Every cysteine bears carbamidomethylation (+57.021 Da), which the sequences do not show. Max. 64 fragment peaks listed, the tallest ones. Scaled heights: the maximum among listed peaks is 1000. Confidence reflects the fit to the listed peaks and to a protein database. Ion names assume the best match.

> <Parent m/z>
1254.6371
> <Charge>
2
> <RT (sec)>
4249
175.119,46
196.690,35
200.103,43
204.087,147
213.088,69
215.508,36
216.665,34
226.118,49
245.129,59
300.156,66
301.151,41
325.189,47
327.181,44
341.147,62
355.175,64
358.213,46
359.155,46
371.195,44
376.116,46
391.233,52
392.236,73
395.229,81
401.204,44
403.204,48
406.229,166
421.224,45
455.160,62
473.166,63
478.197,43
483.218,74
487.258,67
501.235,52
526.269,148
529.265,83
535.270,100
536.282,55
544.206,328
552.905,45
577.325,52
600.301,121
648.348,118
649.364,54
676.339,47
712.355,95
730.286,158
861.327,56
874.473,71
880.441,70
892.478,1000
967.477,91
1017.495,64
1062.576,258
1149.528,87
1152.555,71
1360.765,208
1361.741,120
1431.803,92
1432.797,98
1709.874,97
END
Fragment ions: y4 406.229; y5 +E 535.270; y6 +L 648.348; y8 +PF 892.478; y10 +GI 1062.576; y13 +GQL 1360.765; y14 +A 1431.803; y16 +DY 1709.874; b3 +AVE 300.156; b4 +T 401.204; b5 +Q 529.265; b6 +A 600.301; y8-18 874.473; int. QA 200.103; int. PF 245.129; int. TQA 301.151; int. ETQ-18 341.147; int. IPF 358.213; int. ETQ 359.155; int. AQDY 478.197; int. PFLE 487.258; y14 iso1 1432.797
Possible sequences:
  AVETQAAQDYAGQLGIPFLETSAK (0.99)
Mods: none
Formula: C111H174N28O38
Theoretical neutral mass: 2507.2544 Da
Share of listed intensity explained: 52%
Cleavages seen: 12 of 23
Neutral mass: 2507.260 Da
Order taken from the database: A1-E3, A7-Q8, D9-Y10, G12-L14, G15-I16, P17-F18, T21-K24

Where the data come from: Proteins were cut into peptides with trypsin. MS/MS fragmentation: HCD.